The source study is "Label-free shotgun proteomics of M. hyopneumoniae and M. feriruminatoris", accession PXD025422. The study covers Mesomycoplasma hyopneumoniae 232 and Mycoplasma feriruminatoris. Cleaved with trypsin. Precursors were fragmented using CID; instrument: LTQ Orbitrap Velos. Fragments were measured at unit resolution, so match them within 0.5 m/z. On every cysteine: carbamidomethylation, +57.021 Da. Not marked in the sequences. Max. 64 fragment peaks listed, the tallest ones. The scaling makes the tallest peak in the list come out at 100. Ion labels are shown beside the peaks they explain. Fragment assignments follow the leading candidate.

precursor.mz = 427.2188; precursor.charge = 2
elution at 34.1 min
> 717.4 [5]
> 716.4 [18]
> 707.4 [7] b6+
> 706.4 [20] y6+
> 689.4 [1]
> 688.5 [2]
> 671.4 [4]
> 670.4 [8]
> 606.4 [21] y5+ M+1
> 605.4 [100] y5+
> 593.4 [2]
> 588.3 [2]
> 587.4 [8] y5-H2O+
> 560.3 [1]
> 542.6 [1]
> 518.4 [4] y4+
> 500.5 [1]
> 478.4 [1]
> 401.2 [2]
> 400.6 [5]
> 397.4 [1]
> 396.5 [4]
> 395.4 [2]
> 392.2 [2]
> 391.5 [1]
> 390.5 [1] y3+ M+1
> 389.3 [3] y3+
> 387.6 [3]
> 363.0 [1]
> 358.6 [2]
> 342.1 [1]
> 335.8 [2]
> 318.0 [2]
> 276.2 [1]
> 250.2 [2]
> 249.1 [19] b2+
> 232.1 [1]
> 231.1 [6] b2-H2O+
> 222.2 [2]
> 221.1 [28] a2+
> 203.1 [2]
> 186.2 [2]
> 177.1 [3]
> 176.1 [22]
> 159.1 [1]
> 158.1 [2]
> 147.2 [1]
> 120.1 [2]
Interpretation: FTSELEK 0.99
Modifications: none
Formula: C38H60N8O14
Theoretical neutral mass: 852.4229 Da
Cleavages seen: 5 of 6
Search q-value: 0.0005
Precursor neutral mass: 852.423 Da
Residues whose order the peaks leave open: L5-E6